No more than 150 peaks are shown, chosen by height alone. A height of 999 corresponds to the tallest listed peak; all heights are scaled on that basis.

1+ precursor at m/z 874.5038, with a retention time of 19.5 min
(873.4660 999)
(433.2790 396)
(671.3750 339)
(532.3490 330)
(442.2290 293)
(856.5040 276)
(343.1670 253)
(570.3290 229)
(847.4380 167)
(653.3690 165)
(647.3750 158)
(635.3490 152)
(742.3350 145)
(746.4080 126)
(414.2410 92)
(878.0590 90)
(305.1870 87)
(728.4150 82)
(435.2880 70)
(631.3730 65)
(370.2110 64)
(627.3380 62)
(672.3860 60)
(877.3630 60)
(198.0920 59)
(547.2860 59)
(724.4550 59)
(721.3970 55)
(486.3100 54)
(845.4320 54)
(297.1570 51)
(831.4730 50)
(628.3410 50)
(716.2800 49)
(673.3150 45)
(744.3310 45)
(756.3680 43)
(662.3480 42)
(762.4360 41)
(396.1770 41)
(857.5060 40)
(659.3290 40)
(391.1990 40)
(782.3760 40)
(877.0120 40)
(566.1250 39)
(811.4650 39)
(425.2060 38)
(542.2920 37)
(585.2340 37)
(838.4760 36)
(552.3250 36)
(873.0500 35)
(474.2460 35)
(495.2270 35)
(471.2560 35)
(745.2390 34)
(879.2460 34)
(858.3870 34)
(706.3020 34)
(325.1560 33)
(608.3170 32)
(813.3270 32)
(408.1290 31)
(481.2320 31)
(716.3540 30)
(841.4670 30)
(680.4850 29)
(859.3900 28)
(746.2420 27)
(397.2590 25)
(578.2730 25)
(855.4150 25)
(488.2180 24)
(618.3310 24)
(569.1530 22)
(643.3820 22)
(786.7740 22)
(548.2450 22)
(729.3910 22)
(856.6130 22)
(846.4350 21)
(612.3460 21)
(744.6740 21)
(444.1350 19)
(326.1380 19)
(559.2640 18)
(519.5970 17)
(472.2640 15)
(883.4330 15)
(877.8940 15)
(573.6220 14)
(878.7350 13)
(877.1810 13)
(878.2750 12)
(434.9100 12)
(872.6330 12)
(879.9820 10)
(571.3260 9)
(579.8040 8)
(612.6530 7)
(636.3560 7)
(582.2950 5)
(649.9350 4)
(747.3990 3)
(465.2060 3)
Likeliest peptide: VQDVKTGK - 0.99
PTMs: none
Molecular formula: C37H67N11O13
Calculated monoisotopic mass: 873.4920 Da
Precursor error: +5.2 ppm
Matched intensity: 40%
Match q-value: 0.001
Protein: Major vault protein (MVP, Q14764)
Organism: Homo sapiens
Matched peaks:
* 305.1870 = y3+
* 433.2790 = y4+
* 532.3490 = y5+
* 647.3750 = y6+
* 343.1670 = b3+
* 442.2290 = b4+
* 570.3290 = b5+
* 671.3750 = b6+
* 425.2060 = b4-NH3+
* 552.3250 = b5-H2O+
* 653.3690 = b6-H2O+
* 414.2410 = a4+
* 643.3820 = a6+
* 856.5040 = parent-H2O+
* 471.2560 = internal QDVK
* 472.2640 = internal QDVK isotope
* 571.3260 = b5+ isotope
* 672.3860 = b6+ isotope
* 857.5060 = parent-H2O+ isotope

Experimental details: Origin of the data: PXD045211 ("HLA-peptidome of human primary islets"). Organism(s): Homo sapiens. The sample: material: pancreatic islets; clinical group: non-diabetic donor; treatment: none (untreated); extract: HLA class I-bound peptides (W6/32 immunoprecipitation). Digestion: none; peptides measured without protease treatment. Spectrometer: timsTOF SCP.